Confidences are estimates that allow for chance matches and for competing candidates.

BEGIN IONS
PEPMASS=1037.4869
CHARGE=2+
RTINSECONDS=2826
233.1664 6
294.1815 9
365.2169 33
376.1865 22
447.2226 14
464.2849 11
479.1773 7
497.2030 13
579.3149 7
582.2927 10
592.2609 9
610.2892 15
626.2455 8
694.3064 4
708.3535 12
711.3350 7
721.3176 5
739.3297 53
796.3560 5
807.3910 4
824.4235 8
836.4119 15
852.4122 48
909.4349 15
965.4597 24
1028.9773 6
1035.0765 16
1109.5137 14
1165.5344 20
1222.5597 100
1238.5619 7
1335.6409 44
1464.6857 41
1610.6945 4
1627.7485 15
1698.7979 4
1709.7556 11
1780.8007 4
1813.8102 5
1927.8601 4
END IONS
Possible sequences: {"FIDAYELGEAEQEDVAFK": "99%"}
Modifications: none
Cleavages seen: 15 of 17
Neutral mass: 2072.959 Da
Stretches of unproven order: F1-I2, E9-A10
Fragment annotation: 294.18 -> y2, 365.22 -> y3, 464.28 -> y4, 579.31 -> y5, 708.35 -> y6, 836.41 -> y7, 965.46 -> y8, 1165.53 -> y10, 1222.56 -> y11, 1335.64 -> y12, 1464.69 -> y13, 1627.75 -> y14, 1698.80 -> y15, 1813.81 -> y16, 376.19 -> b3, 447.22 -> b4, 610.29 -> b5, 739.33 -> b6, 852.41 -> b7, 909.43 -> b8, 1109.51 -> b10, 1238.56 -> b11, 1610.69 -> b14, 1709.76 -> b15, 1780.80 -> b16, 1927.86 -> b17, 721.32 -> b6-18, 233.17 -> a2, 582.29 -> a5, 711.34 -> a6, 824.42 -> a7, 1028.98 -> precursor-17^2+, 479.18 -> int. DAYE

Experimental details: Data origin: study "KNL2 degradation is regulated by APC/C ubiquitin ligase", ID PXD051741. The sample analysed here came from Arabidopsis thaliana. Experimental condition: extract: IgG bead affinity purification, in-gel tryptic digest. Proteins were subjected to digestion with trypsin. Source instrument: maXis.